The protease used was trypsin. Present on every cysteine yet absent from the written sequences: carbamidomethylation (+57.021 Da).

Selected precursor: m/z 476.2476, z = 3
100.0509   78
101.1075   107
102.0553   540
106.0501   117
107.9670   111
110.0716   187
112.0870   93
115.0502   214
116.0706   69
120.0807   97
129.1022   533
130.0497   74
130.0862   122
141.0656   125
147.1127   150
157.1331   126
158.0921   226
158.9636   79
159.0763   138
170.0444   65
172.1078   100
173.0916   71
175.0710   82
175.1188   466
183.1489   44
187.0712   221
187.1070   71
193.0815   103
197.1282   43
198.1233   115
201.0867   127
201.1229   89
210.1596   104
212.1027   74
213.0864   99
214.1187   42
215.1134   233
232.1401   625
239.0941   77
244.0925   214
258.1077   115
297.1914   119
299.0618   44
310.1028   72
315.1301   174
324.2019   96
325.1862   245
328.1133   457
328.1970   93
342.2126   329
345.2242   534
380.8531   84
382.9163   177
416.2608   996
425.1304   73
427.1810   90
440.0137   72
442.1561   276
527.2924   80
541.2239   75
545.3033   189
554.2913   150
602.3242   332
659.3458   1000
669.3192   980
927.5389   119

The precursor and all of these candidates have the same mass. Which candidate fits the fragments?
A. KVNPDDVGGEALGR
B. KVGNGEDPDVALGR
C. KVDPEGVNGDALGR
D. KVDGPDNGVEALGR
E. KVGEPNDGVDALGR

Best fit: A

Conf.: very strong, 99%
Interpreted peaks: 101.11 -> a1, 102.06 -> immonium E, 112.09 -> immonium R-NH3, 115.05 -> internal-GG, 158.09 -> y1-NH3, 159.08 -> internal-GE-CO, 173.09 -> internal-EA-CO, 175.12 -> y1, 187.07 -> internal-GE, 201.09 -> internal-EA, 210.16 -> b2-H2O, 212.10 -> internal-NP, 213.09 -> internal-PD, 214.12 -> internal-VN, 215.11 -> y2-NH3, 232.14 -> y2, 244.09 -> internal-GGE, 258.11 -> internal-GEA, 315.13 -> internal-GGEA, 324.20 -> b3-H2O, 325.19 -> b3-NH3, 328.11 -> internal-PDD, 328.20 -> y3-NH3, 342.21 -> b3, 345.22 -> y3, 416.26 -> y4, 427.18 -> internal-PDDV, 442.16 -> internal-NPDD, 527.29 -> y5-H2O, 541.22 -> internal-PDDVGG, 545.30 -> y5, 554.29 -> b5, 602.32 -> y6, 659.35 -> y7, 669.32 -> b6